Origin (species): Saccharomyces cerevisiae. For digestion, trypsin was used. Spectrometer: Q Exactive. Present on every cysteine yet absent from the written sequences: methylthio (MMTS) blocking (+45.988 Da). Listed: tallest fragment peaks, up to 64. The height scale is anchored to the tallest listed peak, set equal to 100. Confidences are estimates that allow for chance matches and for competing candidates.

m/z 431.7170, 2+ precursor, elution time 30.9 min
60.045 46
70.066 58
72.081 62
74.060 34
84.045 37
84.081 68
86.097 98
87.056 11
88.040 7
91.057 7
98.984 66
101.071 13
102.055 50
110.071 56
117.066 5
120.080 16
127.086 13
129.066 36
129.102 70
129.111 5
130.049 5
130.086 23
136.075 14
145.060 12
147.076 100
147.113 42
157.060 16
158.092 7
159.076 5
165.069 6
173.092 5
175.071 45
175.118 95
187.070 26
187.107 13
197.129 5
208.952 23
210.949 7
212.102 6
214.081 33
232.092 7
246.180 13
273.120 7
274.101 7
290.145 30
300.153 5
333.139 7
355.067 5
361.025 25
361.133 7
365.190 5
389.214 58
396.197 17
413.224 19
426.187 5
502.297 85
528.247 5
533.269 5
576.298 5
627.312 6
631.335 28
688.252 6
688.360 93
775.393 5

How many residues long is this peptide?
Length: 8 residues.

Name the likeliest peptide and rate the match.
SSGEIVDR
Confidence in the match: 0.99
Other candidates: none

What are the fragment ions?
60.045: a1; 72.081: imm(V); 84.045: imm(E-H2O); 86.097: imm(L/I); 88.040: imm(D); 102.055: imm(E); 117.066: internal SG-CO; 145.060: internal SG; 147.076: a2; 157.060: b2-H2O; 158.092: y1-NH3; 159.076: internal GE-CO; 175.071: b2; 175.118: y1; 187.070: internal GE; 214.081: b3-H2O; 232.092: b3; 273.120: y2-NH3; 274.101: internal SGE; 290.145: y2; 300.153: internal GEI; 333.139: a4; 361.133: b4; 389.214: y3; 502.297: y4; 631.335: y5; 688.360: y6; 775.393: y7

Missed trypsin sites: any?
Zero.

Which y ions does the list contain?
y1, y2, y3, y4, y5, y6 and y7.